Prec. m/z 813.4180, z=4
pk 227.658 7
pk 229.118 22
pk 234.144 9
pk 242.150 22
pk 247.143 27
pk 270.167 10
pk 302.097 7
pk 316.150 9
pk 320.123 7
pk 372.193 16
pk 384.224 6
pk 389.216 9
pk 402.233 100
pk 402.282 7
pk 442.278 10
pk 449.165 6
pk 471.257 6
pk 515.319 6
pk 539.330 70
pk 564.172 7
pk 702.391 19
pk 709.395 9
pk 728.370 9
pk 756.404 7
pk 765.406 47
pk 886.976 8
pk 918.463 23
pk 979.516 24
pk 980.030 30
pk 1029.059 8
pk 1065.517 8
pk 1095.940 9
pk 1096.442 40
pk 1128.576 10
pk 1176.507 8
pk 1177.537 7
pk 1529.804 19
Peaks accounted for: 229.118 (VE internal), 234.144 (y2), 242.150 (b2), 247.143 (FV internal), 302.097 (GDE internal), 316.150 (EVS internal), 320.123 (FGD internal), 372.193 (b3-NH3), 384.224 (y4-H2O), 389.216 (b3), 402.233 (y4), 449.165 (EFGD internal), 471.257 (b4-NH3), 515.319 (y5), 709.395 (y7), 756.404 (y14-H2O^2), 765.406 (y14^2), 979.516 (y18^2), 1029.059 (y19^2), 1176.507 (b10-H2O), 1529.804 (y14)
Match: QLFVEEFGDEVSVEIPIKEHTDGHIPASK [90%]
Calculated mass: 3249.6194 Da | Error: +7.2 ppm | Matched intensity: 58% | Bonds covered: 9 of 28 | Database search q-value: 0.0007 | Taxon: Saccharomyces cerevisiae | Order not shown by the fragments: Q1-L2, V4-E10, S12-I15, P16-D22, G23-H24, P26-A27, S28-K29

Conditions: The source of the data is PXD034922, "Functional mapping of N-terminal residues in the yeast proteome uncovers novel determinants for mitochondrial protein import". Species of origin: Saccharomyces cerevisiae. IgG affinity purification of protein A-tagged NAT subunits with ribosomes; overnight trypsin digestion; nanoLC C18 50 cm column, 98 min gradient; Q Exactive Plus, positive mode, Top20 data-dependent HCD. Recorded for this sample: strain: BY4741; material: cells; genotype: ARD1-protein A tagged; treatment: bait Ard1p (NatA); extract: IgG affinity purification of translating ribosomes (sel-TRAP). Proteins were subjected to digestion with trypsin. Method used for fragmentation: HCD.